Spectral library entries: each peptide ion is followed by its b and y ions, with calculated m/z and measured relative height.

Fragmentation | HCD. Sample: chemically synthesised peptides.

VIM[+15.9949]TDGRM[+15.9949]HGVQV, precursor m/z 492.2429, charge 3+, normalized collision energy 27
118.086  16.5 [y1]
213.160  28.6 [b2]
246.145  11.0 [y2]
360.195  6.6 [b3]
450.229  9.9 [y8 2+]
558.267  25.3 [y10 2+]
565.758  20.9 [b10 2+]
615.292  15.4 [b11 2+]
631.784  100.0 [y11 2+]
633.291  5.5 [b6]
679.321  19.8 [b12 2+]
688.326  40.6 [y12 2+]

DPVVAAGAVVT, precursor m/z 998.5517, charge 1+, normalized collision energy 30
213.087  6.0 [b2]
219.134  2.0 [y2]
312.155  55.0 [b3]
411.224  46.0 [b4]
482.261  60.0 [b5]
553.298  41.0 [b6]
610.320  52.0 [b7]
681.357  100.0 [b8]
780.425  30.0 [b9]
879.493  3.0 [b10]

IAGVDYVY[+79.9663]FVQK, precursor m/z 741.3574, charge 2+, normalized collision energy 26
147.113  7.0 [y1]
185.128  27.0 [b2]
242.150  32.0 [b3]
275.171  7.0 [y2]
341.218  17.0 [b4]
374.240  4.0 [y3]
432.207  1.0 [y6 2+]
456.245  15.0 [b5]
513.738  6.0 [y7 2+]
521.308  10.0 [y4]
571.252  5.0 [y8 2+]
619.309  7.0 [b6]
620.786  3.0 [y9 2+]
649.297  8.0 [y10 2+]
684.815  19.0 [y11 2+]
718.377  4.0 [b7]
764.338  47.0 [y5]
863.406  43.0 [y6]
961.407  2.0 [b8]
1026.470  45.0 [y7]
1108.475  2.0 [b9]
1141.497  100.0 [y8]
1207.543  2.0 [b10]
1240.565  7.0 [y9]
1297.586  36.0 [y10]
1335.602  1.0 [b11]
1368.624  7.0 [y11]

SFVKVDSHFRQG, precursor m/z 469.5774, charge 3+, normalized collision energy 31
204.098  3.0 [y2]
235.108  42.0 [b2]
322.667  19.0 [y5 2+]
334.176  4.0 [b3]
360.199  13.0 [y3]
366.183  44.0 [y6 2+]
423.696  12.0 [y7 2+]
450.732  2.0 [b8 2+]
473.230  37.0 [y8 2+]
507.267  63.0 [y4]
537.278  100.0 [y9 2+]
561.340  3.0 [b5]
586.812  68.0 [y10 2+]
644.326  13.0 [y5]
660.346  5.0 [y11 2+]
666.346  2.0 [b11 2+]
676.366  9.0 [b6]
731.358  23.0 [y6]
763.398  3.0 [b7]
846.385  35.0 [y7]
945.454  35.0 [y8]
1073.549  2.0 [y9]

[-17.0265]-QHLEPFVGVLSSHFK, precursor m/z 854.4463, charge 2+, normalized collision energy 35
147.113  1.0 [y1]
249.098  100.0 [b2]
294.181  5.0 [y2]
362.182  62.0 [b3]
431.240  8.0 [y3]
491.225  43.0 [b4]
518.272  6.0 [y4]
588.278  4.0 [b5]
605.304  9.0 [y5]
609.338  1.0 [y11 2+]
718.388  8.0 [y6]
735.346  4.0 [b6]
817.457  2.0 [y7]
834.414  1.0 [b7]
874.478  15.0 [y8]
891.436  1.0 [b8]
973.547  6.0 [y9]
1120.615  3.0 [y10]
1217.668  31.0 [y11]
1346.710  3.0 [y12]
1459.794  1.0 [y13]

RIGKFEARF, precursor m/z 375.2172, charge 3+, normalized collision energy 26
166.086  8.0 [y1]
228.158  4.0 [b4 2+]
261.637  2.0 [y4 2+]
270.192  8.0 [b2]
301.692  22.0 [b5 2+]
322.187  5.0 [y2]
327.214  33.0 [b3]
335.171  22.0 [y5 2+]
393.224  65.0 [y3]
399.219  3.0 [y6 2+]
427.730  2.0 [y7 2+]
455.309  74.0 [b4]
479.783  3.0 [b8 2+]
484.272  2.0 [y8 2+]
522.267  100.0 [y4]
602.377  2.0 [b5]
669.336  37.0 [y5]
854.452  2.0 [y7]

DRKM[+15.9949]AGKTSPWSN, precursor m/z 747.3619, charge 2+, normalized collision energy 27
133.061  2.9 [y1]
220.093  5.7 [y2]
272.135  4.3 [b2]
400.230  4.3 [b3]
406.172  4.3 [y3]
496.253  5.7 [b9 2+]
503.225  54.3 [y4]
544.779  7.1 [b10 2+]
547.266  4.3 [b4]
590.257  15.7 [y5]
611.798  1.4 [y11 2+]
618.303  5.7 [b5]
637.819  70.0 [b11 2+]
675.324  5.7 [b6]
681.335  100.0 [b12 2+]
689.848  58.6 [y12 2+]
691.305  5.7 [y6]
803.419  17.1 [b7]
819.400  2.9 [y7]
876.421  5.7 [y8]
904.467  8.6 [b8]
947.458  4.3 [y9]
991.499  27.1 [b9]